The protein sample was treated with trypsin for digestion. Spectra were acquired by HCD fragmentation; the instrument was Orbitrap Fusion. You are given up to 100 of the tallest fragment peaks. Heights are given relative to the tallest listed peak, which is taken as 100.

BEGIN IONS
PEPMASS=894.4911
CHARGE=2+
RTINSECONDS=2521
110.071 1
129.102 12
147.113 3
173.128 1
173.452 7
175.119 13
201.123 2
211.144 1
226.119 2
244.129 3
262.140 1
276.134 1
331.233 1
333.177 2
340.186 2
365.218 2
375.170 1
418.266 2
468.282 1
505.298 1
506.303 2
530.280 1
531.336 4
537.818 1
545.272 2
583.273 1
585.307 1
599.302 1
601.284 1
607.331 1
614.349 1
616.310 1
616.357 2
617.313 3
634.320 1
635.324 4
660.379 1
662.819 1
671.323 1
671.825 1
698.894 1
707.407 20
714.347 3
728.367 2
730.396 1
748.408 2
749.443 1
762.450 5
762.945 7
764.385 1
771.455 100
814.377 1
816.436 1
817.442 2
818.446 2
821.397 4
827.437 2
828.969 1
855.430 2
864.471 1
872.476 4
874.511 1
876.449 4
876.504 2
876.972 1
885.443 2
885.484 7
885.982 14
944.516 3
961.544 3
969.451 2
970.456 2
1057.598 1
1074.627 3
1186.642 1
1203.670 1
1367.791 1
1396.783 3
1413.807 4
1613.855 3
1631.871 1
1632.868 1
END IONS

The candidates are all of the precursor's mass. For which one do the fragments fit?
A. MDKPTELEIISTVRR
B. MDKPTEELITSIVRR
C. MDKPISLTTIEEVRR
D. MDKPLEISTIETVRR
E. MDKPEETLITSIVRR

The answer is D.

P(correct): 0.99
Fragment ions: 175.119: y1 | 531.336: y4 | 660.379: y5 | 874.511: y7 | 961.544: y8 | 1074.627: y9 | 537.818: y9++ | 1203.670: y10 | 1413.807: y12 | 707.407: y12++ | 771.455: y13++ | 828.969: y14++ | 375.170: b3 | 585.307: b5 | 714.347: b6 | 827.437: b7 | 1613.855: b14 | 944.516: y8-NH3 | 1057.598: y9-NH3 | 1186.642: y10-NH3 | 1396.783: y12-NH3 | 698.894: y12-NH3++ | 762.450: y13-H2O++ | 762.945: y13-NH3++ | 885.484: precursor-H2O++ | 885.982: precursor-NH3++ | 173.128: int. IS-CO | 201.123: int. IS | 211.144: int. PL | 244.129: int. DK | 340.186: int. PLE | 468.282: int. KPLE